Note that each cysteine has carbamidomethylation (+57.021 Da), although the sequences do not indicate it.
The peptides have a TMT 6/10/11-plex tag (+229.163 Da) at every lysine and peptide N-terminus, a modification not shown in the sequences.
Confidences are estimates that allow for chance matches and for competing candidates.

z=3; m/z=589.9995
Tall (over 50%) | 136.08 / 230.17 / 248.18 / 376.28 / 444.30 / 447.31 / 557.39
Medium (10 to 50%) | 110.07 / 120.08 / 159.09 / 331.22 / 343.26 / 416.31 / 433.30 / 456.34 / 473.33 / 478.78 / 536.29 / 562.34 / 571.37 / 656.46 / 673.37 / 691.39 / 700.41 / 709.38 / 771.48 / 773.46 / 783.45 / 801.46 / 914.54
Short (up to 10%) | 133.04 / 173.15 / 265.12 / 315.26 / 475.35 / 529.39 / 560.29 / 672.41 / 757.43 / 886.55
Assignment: ILN(deam)ETLYEN(deam)AK
Posterior probability: 0.99
Competing matches: nothing close
Monoisotopic mass: 1766.9708 Da
Explained intensity: 54%
Protein: Tetraspanin-8 (Tspan8, Q8R3G9)
Assigned peaks:
mz,ion
376.28,y1
136.08,immonium Y
230.17,whole tag
447.31,y2
801.46,b5
571.37,b3
700.41,b4
562.34,y3
783.45,b5-H2O
691.39,y4
343.26,b1
673.37,y4-H2O
914.54,b6
456.34,b2
773.46,a5
315.26,a1
672.41,a4
886.55,a6

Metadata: Sampled organism(s): Mus musculus. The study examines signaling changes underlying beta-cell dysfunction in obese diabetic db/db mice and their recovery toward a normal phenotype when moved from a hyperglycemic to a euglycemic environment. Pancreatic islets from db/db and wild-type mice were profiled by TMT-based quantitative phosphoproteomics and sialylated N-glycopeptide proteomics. Sample conditions: strain: C57BL/6J; material: pancreatic islets.